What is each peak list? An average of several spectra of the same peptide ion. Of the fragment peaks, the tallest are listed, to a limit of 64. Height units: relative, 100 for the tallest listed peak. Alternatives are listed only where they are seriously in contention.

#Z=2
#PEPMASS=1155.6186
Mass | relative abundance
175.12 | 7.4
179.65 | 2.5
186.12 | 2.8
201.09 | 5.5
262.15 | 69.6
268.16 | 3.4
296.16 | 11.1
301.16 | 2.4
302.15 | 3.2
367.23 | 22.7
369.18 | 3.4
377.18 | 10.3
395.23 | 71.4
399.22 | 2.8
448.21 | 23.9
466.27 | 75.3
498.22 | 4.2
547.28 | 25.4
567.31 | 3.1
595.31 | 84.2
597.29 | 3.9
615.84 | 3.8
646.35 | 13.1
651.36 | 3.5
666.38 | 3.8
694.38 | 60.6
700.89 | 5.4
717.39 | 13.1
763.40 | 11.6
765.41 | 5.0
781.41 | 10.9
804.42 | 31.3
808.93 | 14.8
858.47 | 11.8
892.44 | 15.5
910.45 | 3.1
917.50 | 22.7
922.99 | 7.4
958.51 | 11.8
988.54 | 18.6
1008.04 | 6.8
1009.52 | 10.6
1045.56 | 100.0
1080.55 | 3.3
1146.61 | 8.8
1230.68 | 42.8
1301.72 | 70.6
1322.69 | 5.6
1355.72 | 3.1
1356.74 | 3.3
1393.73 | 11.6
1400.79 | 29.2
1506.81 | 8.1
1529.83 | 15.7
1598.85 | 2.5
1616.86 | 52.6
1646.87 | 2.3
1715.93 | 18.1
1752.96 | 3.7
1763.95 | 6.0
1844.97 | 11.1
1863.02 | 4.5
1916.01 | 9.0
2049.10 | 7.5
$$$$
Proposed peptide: Q[Gln->pyro-Glu]AIVAEVSEVAKGALSAVVADSRG (high)
Modifications: cyclisation to pyroglutamate on Q1 | Bond coverage: 10 of 23 | Residues whose order the peaks leave open: Q1-I3, K12-G13, A14-G24
Ions assigned: KG internal 186.12 | AE internal 201.09 | a3 268.16 | b3 296.16 | y3-H2O 301.16 | a4 367.23 | b4 395.23 | VAEV internal 399.22 | b5 466.27 | a6 567.31 | b6 595.31 | y13++ 615.84 | y14++ 651.36 | a7 666.38 | b7 694.38 | y15++ 700.89 | b8-H2O 763.40 | y16++ 765.41 | b8 781.41 | y17++ 808.93 | y18++ 858.47 | b9-H2O 892.44 | b9 910.45 | y19++ 922.99 | y20++ 958.51 | y21++ 1008.04 | b10 1009.52 | y11 1045.56 | b11 1080.55 | precursor-H2O++ 1146.61 | y13 1230.68 | y14 1301.72 | y15 1400.79 | y16 1529.83 | y17-H2O 1598.85 | y17 1616.86 | y18 1715.93 | y19 1844.97 | y20 1916.01

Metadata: Derived from Escherichia coli. The technique used to fragment the peptides was HCD.